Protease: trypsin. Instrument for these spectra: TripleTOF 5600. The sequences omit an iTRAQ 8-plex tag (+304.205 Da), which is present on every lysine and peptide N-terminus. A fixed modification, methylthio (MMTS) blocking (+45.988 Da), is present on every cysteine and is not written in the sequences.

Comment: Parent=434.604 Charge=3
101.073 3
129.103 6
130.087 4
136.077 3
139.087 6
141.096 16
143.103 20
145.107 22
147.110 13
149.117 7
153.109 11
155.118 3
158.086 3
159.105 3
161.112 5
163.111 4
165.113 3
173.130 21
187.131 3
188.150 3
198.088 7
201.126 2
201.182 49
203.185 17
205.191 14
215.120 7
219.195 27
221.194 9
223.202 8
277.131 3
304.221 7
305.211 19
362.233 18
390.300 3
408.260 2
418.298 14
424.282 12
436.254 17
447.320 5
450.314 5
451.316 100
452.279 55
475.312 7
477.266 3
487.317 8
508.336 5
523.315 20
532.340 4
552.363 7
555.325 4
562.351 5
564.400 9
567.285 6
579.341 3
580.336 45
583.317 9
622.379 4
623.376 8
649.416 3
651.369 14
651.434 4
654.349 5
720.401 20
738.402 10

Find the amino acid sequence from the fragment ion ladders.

From precursor m/z 434.604 and charge 3+, the neutral mass comes to 1300.790 Da.

y-ion ladder, read starting at the C-terminus, from H2O plus a proton (19.018):
y1 451.316: +432.298 = K(+304.21)
y2 564.400: +113.084 = L/I
y3 651.434: +87.034 = S
Subtracting the last y ion from MH+: 650.36 = a gap that this step does not resolve

The b ions, taken from the N-terminus, build up from a proton (1.007):
b1 452.279: +451.272 = F with the terminal +304.21
b2 523.315: +71.036 = A
b3 580.336: +57.021 = G
b4 651.369: +71.033 = A
b5 738.402: +87.033 = S
From the last b ion up to MH+ less water: 545.38 = a mass that would fit K(+304.21) + L/I

The assignment is FAGASIK, and calculation gives its mass as 1300.796 Da. Note that the steps do not separate L from I.

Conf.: 99%
Annotated peaks:
- 451.316: y1
- 564.400: y2
- 651.434: y3
- 452.279: b1
- 523.315: b2
- 580.336: b3
- 651.369: b4
- 738.402: b5
- 720.401: b5-H2O
- 424.282: a1
- 623.376: a4
- 305.211: cleaved tag